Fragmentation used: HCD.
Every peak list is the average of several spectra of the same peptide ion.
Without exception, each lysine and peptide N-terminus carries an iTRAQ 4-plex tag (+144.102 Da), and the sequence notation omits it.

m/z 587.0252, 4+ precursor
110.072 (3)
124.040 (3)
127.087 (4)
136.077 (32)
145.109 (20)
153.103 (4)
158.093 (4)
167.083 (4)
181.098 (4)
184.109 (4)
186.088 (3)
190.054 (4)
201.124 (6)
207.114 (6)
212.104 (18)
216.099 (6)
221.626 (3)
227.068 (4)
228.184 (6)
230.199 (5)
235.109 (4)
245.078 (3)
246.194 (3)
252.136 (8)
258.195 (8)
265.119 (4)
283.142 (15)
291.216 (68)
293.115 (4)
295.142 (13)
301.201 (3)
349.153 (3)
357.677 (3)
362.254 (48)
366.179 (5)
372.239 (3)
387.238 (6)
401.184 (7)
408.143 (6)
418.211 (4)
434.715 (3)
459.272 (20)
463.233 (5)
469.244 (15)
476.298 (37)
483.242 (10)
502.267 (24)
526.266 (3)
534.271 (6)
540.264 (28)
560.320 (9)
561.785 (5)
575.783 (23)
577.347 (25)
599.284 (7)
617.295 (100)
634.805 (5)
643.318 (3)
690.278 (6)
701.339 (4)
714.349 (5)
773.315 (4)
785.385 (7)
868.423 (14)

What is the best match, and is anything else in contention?
#1 LEDDPAT[+79.9663]PNAYEDITNAK (high)

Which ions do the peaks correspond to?
136.077 Imm-Y
145.109 intact tag
158.093 internal NA-CO
184.109 internal PN-CO
186.088 internal NA
207.114 internal AY-CO
212.104 internal PN
216.099 internal TN
227.068 internal ED-H2O
230.199 a1
235.109 internal AY
245.078 internal ED
258.195 b1
265.119 internal YE-CO
283.142 internal PNA
291.216 y1
293.115 internal YE
349.153 internal NAY
362.254 y2
387.238 b2
408.143 internal YED
459.272 y3-NH3
476.298 y3
502.267 b3
560.320 y4-NH3
577.347 y4
599.284 b4-H2O
617.295 b4
690.278 internal PNAYED
714.349 b5
785.385 b6
868.423 b7-H3PO4

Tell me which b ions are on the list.
b1, b2, b3, b4, b5 and b6.

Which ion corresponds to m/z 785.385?
m/z: 785.385 | Ion: b6 | Description: the first 6 residues (LEDDPA), charge 1+

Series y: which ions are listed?
y1, y2, y3 and y4.